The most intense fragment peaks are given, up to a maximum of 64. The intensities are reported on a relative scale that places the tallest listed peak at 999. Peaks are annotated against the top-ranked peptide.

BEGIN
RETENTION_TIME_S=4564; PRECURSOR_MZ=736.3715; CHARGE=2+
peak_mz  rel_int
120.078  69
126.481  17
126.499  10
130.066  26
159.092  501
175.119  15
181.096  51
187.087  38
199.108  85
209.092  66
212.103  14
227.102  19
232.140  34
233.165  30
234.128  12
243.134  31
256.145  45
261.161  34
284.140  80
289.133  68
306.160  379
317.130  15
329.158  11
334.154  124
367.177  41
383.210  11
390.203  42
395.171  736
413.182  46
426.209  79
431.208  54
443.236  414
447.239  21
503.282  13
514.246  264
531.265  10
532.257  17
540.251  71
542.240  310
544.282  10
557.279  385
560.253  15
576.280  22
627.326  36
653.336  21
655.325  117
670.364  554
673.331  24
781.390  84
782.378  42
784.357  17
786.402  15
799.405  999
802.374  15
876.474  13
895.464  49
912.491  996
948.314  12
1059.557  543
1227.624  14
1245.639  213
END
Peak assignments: 175.119 y1 | 232.140 y2 | 443.236 y4 | 557.279 y5 | 670.364 y6 | 799.405 y7 | 912.491 y8 | 1059.557 y9 | 1245.639 y10 | 227.102 b2 | 413.182 b3 | 560.253 b4 | 673.331 b5 | 802.374 b6 | 329.158 y3-NH3 | 426.209 y4-NH3 | 540.251 y5-NH3 | 653.336 y6-NH3 | 781.390 y7-H2O | 782.378 y7-NH3 | 895.464 y8-NH3 | 1227.624 y10-H2O | 209.092 b2-H2O | 395.171 b3-H2O | 542.240 b4-H2O | 655.325 b5-H2O | 784.357 b6-H2O | 199.108 a2 | 532.257 a4 | 212.103 NP internal | 233.165 FL-CO internal | 243.134 LE internal | 256.145 PW-CO internal | 261.161 FL internal | 284.140 PW internal | 306.160 WF-CO internal | 334.154 WF internal | 390.203 FLE internal | 431.208 PWF internal | 447.239 WFL internal | 503.282 FLEI internal | 576.280 WFLE internal | 120.078 Imm-F | 159.092 Imm-W
Possible peptides:
1) EPWFLEINPNGR | 0.99
Modifications: none
Elemental formula: C68H98N18O19
Protein: Glutathione S-transferase (SMACR_04477, A0A8S9A1Q6)
Residues: 46-57
Neutral mass: 1470.728 Da
Stretches of unproven order: E1-P2, P9-N10

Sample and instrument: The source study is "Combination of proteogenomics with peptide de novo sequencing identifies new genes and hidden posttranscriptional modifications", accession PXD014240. The analysed material came from Sordaria macrospora. Experimental condition: strain: R19027 (wild type); genotype: wild type; genome: PRJNA391581; material: mycelium; time: 7 days; medium: BMM liquid medium; method: trypsin digestion, pH 8. The sample was digested using trypsin.